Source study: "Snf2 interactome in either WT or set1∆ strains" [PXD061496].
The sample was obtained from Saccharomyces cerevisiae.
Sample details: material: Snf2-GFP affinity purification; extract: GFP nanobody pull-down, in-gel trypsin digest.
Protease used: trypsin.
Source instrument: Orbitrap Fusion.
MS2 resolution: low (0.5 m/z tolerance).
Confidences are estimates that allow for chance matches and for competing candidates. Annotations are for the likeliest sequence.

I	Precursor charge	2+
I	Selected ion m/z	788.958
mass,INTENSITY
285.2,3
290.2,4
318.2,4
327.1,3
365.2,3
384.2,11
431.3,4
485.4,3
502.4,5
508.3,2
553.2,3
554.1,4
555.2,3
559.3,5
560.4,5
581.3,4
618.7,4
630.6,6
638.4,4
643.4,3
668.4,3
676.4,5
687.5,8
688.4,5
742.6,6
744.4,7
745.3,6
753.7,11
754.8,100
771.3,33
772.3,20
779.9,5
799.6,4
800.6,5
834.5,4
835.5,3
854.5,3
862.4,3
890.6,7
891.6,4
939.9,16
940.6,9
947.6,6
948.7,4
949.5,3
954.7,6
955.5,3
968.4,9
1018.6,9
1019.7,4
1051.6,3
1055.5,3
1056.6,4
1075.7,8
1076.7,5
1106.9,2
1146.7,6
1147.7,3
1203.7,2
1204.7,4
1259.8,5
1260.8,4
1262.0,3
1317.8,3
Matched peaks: nothing assigned
Putative peptide: no confident match
Measured neutral mass: 1575.901 Da